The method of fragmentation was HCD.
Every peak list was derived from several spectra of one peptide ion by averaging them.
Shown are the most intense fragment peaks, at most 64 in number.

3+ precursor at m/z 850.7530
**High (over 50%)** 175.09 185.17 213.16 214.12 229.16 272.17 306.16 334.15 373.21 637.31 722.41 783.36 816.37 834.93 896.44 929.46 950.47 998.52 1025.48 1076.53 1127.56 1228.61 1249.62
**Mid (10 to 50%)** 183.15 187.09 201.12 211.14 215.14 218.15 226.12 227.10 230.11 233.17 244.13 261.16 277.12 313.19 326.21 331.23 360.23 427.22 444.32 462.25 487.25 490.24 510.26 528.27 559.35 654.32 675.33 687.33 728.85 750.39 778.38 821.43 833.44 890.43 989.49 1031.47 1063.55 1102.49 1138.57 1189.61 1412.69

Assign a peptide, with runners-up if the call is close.
E[Glu->pyro-Glu]IQHFIAELADYLELENHMPR
Assignment confidence: 99%

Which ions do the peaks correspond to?
y2: 272.17
a4: 462.25
b4: 490.24
b5: 637.31
b6: 750.39
y6: 783.36
b7: 821.43
y7: 896.44
b8: 950.47
y8: 1025.48
b9: 1063.55
y9: 1138.57
b11: 1249.62
b12: 1412.69

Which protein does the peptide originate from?
HTH-type transcriptional repressor FabR (fabR, P0ACU5), residues 146 to 166.